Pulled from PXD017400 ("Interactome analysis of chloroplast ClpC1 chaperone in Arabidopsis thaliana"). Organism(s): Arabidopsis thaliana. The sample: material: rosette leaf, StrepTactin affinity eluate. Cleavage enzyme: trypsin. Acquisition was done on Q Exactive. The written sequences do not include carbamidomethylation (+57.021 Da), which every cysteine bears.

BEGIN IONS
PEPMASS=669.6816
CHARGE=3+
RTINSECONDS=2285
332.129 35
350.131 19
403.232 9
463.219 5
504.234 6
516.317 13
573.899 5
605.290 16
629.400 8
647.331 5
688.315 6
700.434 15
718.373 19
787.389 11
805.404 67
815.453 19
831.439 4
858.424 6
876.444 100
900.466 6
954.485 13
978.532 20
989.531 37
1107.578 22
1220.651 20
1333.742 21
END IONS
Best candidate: VSEDDKLIEYDALLLDR - secure
PTMs: none; Share of listed intensity explained: 36%; Bonds covered: 10 of 16; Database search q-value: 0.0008
Fragment ions: {"y3": 403.232, "y4": 516.317, "y5": 629.400, "y6": 700.434, "y7": 815.453, "y8": 978.532, "y9": 1107.578, "y10": 1220.651, "y11": 1333.742, "y16^2": 954.485, "b7": 787.389, "b8": 900.466, "YDAL internal": 463.219}